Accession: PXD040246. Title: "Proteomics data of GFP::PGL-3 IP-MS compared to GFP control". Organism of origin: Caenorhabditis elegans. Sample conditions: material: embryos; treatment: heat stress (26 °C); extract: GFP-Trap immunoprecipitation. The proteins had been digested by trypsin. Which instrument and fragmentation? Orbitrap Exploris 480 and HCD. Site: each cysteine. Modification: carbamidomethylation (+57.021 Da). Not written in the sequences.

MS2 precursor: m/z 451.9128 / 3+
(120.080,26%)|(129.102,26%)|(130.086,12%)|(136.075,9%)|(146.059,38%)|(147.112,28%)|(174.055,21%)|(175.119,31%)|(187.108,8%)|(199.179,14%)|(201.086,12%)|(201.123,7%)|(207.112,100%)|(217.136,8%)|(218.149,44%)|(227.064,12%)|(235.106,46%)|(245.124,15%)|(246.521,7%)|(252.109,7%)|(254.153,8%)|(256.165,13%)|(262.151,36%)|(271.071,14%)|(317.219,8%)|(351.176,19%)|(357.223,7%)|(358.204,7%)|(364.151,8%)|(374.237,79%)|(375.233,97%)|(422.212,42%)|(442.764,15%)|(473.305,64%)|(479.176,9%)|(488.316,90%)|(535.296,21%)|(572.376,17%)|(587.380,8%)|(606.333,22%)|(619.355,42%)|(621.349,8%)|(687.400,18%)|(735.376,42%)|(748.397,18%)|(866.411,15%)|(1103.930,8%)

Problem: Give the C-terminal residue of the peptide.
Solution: Arginine [R].

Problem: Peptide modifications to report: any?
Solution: Negative.

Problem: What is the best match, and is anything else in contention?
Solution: GGHVAIAEMLLSR (99%)

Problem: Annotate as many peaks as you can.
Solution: y1 (175.119), y2 (262.151), y3 (375.233), y4 (488.316), y5 (619.355), y6 (748.397), b3 (252.109), b4 (351.176), b5 (422.212), b6 (535.296), b7 (606.333), b8 (735.376), b9 (866.411), y2-NH3 (245.124), y3-H2O (357.223), y3-NH3 (358.204), int AE (201.086), int LS (201.123), int AIA (256.165)

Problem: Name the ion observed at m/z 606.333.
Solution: The signal at m/z 606.333 corresponds to b7, namely the first 7 residues (GGHVAIA), charge 1+.

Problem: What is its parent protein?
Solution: Integrin-linked protein kinase homolog pat-4 (pat-4, Q9TZC4), residues 61 to 73.

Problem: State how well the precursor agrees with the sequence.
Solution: m/z calculated: 451.9151. Resulting error: -5.1 ppm.